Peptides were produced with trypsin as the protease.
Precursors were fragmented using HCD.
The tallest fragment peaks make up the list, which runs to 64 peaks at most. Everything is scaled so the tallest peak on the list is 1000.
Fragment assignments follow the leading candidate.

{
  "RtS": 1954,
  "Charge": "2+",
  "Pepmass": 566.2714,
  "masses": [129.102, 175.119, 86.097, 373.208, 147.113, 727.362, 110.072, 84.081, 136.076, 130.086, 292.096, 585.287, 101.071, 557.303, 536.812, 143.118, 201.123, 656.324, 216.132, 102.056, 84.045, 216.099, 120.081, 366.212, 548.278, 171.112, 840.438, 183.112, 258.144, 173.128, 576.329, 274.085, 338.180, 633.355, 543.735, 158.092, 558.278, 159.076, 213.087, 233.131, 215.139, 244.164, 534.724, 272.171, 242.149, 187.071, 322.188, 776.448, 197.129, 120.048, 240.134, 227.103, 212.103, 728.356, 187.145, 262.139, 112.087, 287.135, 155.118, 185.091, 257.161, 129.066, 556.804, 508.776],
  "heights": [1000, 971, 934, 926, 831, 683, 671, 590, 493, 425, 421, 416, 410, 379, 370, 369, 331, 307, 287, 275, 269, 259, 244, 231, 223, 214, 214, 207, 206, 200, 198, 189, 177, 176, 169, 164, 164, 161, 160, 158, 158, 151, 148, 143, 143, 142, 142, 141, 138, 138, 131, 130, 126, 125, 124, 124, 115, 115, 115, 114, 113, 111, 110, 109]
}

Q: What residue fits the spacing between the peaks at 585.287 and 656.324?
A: The spacing comes out at 71.037. That corresponds to alanine (A), residue mass 71.037.

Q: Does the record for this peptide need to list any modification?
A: Yes, it has oxidation on M3.

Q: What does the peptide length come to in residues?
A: 11 residues long.

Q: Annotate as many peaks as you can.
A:
- 147.113: y1 +K
- 373.208: y3 +PE
- 585.287: y5 +PD
- 656.324: y6 +A
- 727.362: y7 +A
- 292.096: b3 +GSM(ox)
- 129.102: y1-H2O
- 130.086: y1-NH3
- 258.144: y2-H2O
- 274.085: b3-H2O
- 240.134: AAP internal
- 84.045: immonium E-H2O
- 84.081: immonium K-NH3
- 86.097: immonium L/I
- 102.056: immonium E

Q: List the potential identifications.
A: GSM(ox)IAAPDPEK, very high

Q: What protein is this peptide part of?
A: Alpha-mannosidase 2C1 (Man2c1, Q91W89), residues 158 to 168.